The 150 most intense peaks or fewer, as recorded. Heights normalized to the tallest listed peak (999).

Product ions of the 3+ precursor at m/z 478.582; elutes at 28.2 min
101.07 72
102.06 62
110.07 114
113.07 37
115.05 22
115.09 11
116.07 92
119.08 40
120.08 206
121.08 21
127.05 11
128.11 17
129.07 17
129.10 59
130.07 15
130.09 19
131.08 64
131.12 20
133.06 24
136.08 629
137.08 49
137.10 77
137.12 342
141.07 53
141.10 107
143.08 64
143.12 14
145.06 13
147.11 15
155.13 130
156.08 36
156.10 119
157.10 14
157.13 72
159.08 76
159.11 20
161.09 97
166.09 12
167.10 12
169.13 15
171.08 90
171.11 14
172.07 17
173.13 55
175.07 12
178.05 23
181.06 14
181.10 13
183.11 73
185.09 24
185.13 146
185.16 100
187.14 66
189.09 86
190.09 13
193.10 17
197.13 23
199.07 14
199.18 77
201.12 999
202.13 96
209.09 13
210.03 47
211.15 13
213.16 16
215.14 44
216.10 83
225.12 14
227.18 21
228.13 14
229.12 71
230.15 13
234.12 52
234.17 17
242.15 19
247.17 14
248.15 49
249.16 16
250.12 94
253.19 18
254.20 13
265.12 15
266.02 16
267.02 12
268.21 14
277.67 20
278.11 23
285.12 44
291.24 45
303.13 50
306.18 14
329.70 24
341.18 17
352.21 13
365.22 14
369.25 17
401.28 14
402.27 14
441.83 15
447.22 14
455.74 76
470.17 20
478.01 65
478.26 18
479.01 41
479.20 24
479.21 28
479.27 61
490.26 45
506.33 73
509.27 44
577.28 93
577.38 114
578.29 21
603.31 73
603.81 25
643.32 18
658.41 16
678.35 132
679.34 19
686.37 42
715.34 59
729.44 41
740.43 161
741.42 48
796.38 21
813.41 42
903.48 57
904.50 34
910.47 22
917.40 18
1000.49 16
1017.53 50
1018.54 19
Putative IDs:
  DISTNYYASQK(+8)K(+8), confident
Formula: C50[13C]12H96N12[15N]4O22; Calculated mass: 1432.7169 Da; Share of listed intensity explained: 42%; Cleavages seen: 8 of 11; Residues whose order the peaks leave open: D1-I2, S3-T4, S9-Q10
Peak labels:
immonium Q	101.07
immonium Y	136.08
immonium Y iso1	137.08
y1-H2O	137.12
y1	155.13
a2	201.12
a2 iso1	202.13
b2	229.12
internal STN-H2O	285.12
y2	291.24
internal STN	303.13
internal SQK(+8)	352.21
y3-H2O	401.28
y3-NH3	402.27
y4	506.33
y8^2	509.27
y5	577.38
y10^2	603.31
y10^2 iso1	603.81
y6	740.43
y7	903.48
y8-NH3	1000.49
y8	1017.53
y8 iso1	1018.54

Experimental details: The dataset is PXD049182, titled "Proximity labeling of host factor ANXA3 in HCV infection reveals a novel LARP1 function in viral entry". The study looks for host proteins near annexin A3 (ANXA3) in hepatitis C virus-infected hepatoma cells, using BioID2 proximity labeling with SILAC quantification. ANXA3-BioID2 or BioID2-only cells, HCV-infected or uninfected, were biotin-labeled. SILAC-labeled Huh7.5 cells, biotin labeling, streptavidin pull-down of mixed light/heavy lysates, SDS-PAGE and in-gel trypsin digestion; nanoAcquity C18 60 min gradient, Q Exactive DDA top15 HCD. enzyme=trypsin. The measurements used Q Exactive as the mass spectrometer and HCD for fragmentation.